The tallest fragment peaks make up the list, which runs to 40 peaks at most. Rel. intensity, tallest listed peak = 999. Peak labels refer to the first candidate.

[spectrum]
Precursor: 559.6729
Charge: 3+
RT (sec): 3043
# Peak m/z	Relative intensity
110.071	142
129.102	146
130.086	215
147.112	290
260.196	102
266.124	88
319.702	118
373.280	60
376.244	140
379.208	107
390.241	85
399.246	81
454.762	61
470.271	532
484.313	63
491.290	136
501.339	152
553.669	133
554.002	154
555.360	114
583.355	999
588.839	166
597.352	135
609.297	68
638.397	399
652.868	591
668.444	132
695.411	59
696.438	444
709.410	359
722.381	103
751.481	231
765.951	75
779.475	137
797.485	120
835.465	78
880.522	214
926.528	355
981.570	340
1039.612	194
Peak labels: y1+ = 147.112, y2+ = 260.196, y3+ = 373.280, y4+ = 501.339, y5+ = 638.397, y5++ = 319.702, y6+ = 751.481, y6++ = 376.244, y7+ = 880.522, y8+ = 981.570, y8++ = 491.290, b4+ = 470.271, b5+ = 583.355, b6+ = 696.438, b7+ = 797.485, b7++ = 399.246, b8+ = 926.528, b9+ = 1039.612, b10++ = 588.839, b11++ = 652.868, b12++ = 709.410, b13++ = 765.951, y1-H2O+ = 129.102, y1-NH3+ = 130.086, y4-NH3+ = 484.313, y12-H2O++ = 695.411, b7-H2O+ = 779.475, b7-H2O++ = 390.241, b8-H2O++ = 454.762, a5+ = 555.360, a6+ = 668.444, prec-H2O+++ = 553.669, int(HQ) = 266.124, int(LHQ) = 379.208, imm H = 110.071, prec-H2O+++ iso1 = 554.002
Ranking: {"RIAELLTELHQLIK": "99%"}
Modified residues: none
Formula: C76H133N21O21
Calculated mass: 1675.9985 Da
Error: -1.0 ppm
Explained intensity: 95%
Cleavages seen: 10 of 13
Protein: SAGA-associated factor 29 (SGF29, Q96ES7)
Protein positions: 9-22
Organism: Homo sapiens
Measured neutral mass: 1675.997 Da

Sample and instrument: The biological material was derived from Homo sapiens. MS2 fragmentation method: HCD.